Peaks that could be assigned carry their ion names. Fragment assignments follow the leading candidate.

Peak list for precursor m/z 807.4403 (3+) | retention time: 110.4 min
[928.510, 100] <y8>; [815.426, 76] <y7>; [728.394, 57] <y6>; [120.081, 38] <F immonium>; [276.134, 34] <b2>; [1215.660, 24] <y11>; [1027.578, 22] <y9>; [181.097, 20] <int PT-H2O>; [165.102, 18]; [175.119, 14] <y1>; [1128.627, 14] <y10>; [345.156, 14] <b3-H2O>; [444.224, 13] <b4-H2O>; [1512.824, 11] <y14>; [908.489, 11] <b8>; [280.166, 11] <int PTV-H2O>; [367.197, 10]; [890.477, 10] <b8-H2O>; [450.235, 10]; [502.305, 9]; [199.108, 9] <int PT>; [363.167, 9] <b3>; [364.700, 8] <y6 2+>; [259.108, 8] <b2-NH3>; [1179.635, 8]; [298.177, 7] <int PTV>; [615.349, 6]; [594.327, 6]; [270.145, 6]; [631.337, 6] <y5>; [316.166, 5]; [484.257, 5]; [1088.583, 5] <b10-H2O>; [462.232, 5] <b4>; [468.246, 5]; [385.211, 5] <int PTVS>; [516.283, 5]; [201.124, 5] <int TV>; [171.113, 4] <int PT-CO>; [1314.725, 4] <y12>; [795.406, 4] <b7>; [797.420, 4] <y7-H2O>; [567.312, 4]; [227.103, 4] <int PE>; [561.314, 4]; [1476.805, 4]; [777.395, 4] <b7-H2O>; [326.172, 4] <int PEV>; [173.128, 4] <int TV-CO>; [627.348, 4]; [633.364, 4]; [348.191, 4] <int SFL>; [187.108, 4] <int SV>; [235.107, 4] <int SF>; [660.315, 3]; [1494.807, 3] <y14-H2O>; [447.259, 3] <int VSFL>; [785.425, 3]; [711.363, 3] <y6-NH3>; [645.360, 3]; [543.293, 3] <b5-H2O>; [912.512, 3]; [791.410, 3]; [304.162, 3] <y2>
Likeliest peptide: FQSVVSFLPTVSTVLSPEVVER
Estimated probability: 99%
Modifications: none
Explained intensity: 82%
Bond coverage: 15 of 21
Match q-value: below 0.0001
Source protein: ATP synthase subunit gamma, mitochondrial (A0A3Q7FRU0)
Protein positions: 215-236
Precursor neutral mass: 2419.299 Da
Order not shown by the fragments: F1-Q2, V5-F7, P9-T10, E18-V20

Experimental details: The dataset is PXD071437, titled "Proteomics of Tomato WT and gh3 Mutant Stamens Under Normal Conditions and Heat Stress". Species of origin: Solanum lycopersicum. Sample conditions: strain: Micro-Tom; material: stamens from 10 mm floral buds. The digesting enzyme was trypsin. Note that the instrument was Q Exactive.